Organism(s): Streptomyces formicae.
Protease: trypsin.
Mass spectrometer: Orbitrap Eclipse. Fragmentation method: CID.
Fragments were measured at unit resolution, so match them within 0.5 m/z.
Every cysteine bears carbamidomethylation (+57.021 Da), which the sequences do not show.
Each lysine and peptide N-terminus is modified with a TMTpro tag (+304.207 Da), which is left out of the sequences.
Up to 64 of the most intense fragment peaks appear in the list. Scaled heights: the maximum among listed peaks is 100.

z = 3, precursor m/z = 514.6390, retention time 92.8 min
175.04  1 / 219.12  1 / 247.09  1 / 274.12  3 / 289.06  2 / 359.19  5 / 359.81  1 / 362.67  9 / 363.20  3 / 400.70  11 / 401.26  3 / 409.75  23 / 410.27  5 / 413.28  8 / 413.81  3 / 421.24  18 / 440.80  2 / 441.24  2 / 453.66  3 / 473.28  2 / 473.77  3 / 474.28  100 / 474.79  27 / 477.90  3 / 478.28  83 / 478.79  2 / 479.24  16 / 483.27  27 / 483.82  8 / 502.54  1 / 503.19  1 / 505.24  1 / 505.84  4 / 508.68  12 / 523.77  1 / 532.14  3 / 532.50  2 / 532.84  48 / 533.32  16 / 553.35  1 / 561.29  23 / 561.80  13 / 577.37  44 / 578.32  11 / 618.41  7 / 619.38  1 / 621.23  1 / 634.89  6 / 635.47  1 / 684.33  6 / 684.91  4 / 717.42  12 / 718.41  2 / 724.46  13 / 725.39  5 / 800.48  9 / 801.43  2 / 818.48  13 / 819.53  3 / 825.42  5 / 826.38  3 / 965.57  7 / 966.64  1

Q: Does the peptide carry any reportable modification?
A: Nope.

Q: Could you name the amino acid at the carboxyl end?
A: Arginine (R)

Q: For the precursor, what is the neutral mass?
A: The value is 1540.895 Da, the product of (m/z − 1.00728) and 3.

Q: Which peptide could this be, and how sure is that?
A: VVDVTFVGFVR (confident)

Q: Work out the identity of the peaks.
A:
| m/z | ion |
|---|---|
| 274.12 | y2 |
| 421.24 | y3 |
| 478.28 | y4 |
| 577.37 | y5 |
| 724.46 | y6 |
| 362.67 | y6++ |
| 825.42 | y7 |
| 413.28 | y7++ |
| 618.41 | b3 |
| 717.42 | b4 |
| 818.48 | b5 |
| 409.75 | b5++ |
| 965.57 | b6 |
| 483.27 | b6++ |
| 532.84 | b7++ |
| 561.80 | b8++ |
| 634.89 | b9++ |
| 684.33 | b10++ |
| 800.48 | b5-H2O |
| 400.70 | b5-H2O++ |
| 474.28 | b6-H2O++ |
| 508.68 | precursor-H2O+++ |
| 578.32 | y5 M+1 |
| 619.38 | b3 M+1 |
| 718.41 | b4 M+1 |
| 725.39 | y6 M+1 |
| 801.43 | b5-H2O M+1 |
| 819.53 | b5 M+1 |
| 826.38 | y7 M+1 |
| 966.64 | b6 M+1 |

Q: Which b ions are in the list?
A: b3, b4, b5, b6, b7, b8, b9 and b10.